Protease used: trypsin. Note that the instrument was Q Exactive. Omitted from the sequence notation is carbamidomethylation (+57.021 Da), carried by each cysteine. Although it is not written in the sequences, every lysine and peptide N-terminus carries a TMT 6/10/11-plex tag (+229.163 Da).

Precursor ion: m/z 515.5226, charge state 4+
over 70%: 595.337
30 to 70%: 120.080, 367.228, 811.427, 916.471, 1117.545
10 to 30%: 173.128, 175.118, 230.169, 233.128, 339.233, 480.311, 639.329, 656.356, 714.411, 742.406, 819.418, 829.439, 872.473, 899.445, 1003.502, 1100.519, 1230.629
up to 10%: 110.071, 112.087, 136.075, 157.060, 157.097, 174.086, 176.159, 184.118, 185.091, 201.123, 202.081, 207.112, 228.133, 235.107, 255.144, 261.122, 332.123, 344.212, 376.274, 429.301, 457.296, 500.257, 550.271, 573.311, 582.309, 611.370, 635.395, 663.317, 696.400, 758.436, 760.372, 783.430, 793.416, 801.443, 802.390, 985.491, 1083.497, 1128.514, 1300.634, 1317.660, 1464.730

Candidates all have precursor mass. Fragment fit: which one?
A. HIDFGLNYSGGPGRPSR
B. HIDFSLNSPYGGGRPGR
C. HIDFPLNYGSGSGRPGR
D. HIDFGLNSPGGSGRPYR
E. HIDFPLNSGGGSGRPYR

B; HIDFSLNSPYGGGRPGR. b and y ions matched: 9 for A, 15 for B, 8 for C, 8 for D and 8 for E.

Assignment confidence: very strong, 99%
Peak identities: 175.118 [y1], 656.356 [y7], 819.418 [y8], 916.471 [y9], 1003.502 [y10], 1117.545 [y11], 1230.629 [y12], 1317.660 [y13], 1464.730 [y14], 367.228 [b1], 184.118 [b1 2+], 480.311 [b2], 595.337 [b3], 742.406 [b4], 829.439 [b5], 582.309 [y6-NH3], 639.329 [y7-NH3], 802.390 [y8-NH3], 899.445 [y9-NH3], 985.491 [y10-H2O], 1100.519 [y11-NH3], 550.271 [y11-H2O 2+], 1300.634 [y13-NH3], 811.427 [b5-H2O], 339.233 [a1], 714.411 [a4], 801.443 [a5], 157.097 [int SP-CO], 173.128 [int SL-CO], 174.086 [int NS-CO], 185.091 [int SP], 201.123 [int SL], 202.081 [int NS], 207.112 [int FS-CO], 228.133 [int LN], 233.128 [int PY-CO], 235.107 [int FS], 261.122 [int PY], 110.071 [imm H], 112.087 [imm R-NH3], 120.080 [imm F], 136.075 [imm Y], 230.169 [cleaved tag]